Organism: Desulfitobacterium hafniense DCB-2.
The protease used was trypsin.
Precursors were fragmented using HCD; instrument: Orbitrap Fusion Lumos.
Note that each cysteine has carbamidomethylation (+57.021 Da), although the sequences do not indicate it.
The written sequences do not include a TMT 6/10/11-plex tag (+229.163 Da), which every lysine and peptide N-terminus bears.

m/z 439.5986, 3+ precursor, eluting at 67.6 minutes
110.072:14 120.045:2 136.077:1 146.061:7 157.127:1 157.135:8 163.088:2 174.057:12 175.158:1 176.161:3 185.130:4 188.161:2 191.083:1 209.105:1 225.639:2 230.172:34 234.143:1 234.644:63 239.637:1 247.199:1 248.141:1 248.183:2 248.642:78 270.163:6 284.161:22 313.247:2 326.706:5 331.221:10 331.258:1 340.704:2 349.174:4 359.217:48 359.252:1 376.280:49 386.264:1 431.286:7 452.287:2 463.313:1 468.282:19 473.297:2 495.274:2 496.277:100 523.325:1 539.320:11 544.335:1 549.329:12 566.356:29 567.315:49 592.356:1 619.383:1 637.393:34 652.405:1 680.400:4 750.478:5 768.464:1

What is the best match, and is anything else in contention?
1. EHALAW[Trp->Kynurenin]K (90%)

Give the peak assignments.
496.277: b2; 248.642: b2++; 376.280: y1; 567.315: b3; 359.217: b1; 637.393: y3; 230.172: tag ion; 566.356: y2; 284.161: b3++; 468.282: a2; 110.072: imm. H; 549.329: y2-NH3; 539.320: a3; 331.221: a1; 157.135: int. AL-CO; 750.478: y4; 185.130: int. AL; 680.400: b4; 340.704: b4++; 652.405: a4; 619.383: y3-H2O; 359.252: y1-NH3; 209.105: int. HA; 239.637: b2-H2O++

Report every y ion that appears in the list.
y1, y2, y3 and y4.

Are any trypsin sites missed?
No site was missed.

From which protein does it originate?
Phosphoribosylamine--glycine ligase (purD, B8FP07), residues 14 to 20.

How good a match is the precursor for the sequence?
The computed m/z is 439.5957; the error is therefore +6.5 ppm.